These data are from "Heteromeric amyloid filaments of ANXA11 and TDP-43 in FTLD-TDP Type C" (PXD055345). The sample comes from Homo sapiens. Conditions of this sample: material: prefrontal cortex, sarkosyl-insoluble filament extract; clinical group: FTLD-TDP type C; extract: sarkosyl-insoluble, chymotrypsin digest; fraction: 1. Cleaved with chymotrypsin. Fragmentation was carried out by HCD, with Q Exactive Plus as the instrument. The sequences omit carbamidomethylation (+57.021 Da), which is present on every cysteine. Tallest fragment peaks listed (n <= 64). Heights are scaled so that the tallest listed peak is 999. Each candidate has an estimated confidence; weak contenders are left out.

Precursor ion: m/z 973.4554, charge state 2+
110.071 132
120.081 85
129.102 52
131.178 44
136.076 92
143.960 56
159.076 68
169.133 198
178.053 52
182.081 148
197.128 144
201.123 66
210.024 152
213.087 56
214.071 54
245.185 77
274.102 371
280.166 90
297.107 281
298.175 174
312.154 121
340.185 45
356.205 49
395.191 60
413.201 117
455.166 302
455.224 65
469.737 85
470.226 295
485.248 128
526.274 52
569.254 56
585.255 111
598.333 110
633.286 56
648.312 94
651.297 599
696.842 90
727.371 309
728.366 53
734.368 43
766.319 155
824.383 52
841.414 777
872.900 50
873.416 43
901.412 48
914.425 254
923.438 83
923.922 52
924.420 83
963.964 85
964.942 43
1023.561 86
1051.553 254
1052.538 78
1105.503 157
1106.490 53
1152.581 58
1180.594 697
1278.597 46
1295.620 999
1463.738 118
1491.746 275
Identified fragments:
182.081: y1
297.107: y2
651.297: y6
766.319: y7
1105.503: y10
356.205: b3
485.248: b4
598.333: b5
727.371: b6
841.414: b7
469.737: b8^2
1051.553: b9
526.274: b9^2
1180.594: b10
1295.620: b11
648.312: b11^2
696.842: b12^2
1491.746: b13
633.286: y6-18
824.383: b7-17
1278.597: b11-17
1023.561: a9
1463.738: a13
964.942: precursor-17^2
159.076: int(TG)
169.133: int(PV-28)
197.128: int(PV)
201.123: int(VT)
213.087: int(DP)
274.102: int(TGD)
280.166: int(PVT-18)
298.175: int(PVT)
312.154: int(DPV)
340.185: int(PLE)
413.201: int(DPVT)
470.226: int(PVTGD)
136.076: Y immonium
Candidate peptides:
  RQAEIENPLEDPVTGDY	0.99
Mods: none
Chemical formula: C83H128N22O32
Monoisotopic mass: 1944.9065 Da
Share of listed intensity explained: 77%
Source protein: V-type proton ATPase 116 kDa subunit a 1 (ATP6V0A1, Q93050)
Position in protein: 198-214
Precursor neutral mass: 1944.896 Da
Order taken from the database: R1-A3, T14-G15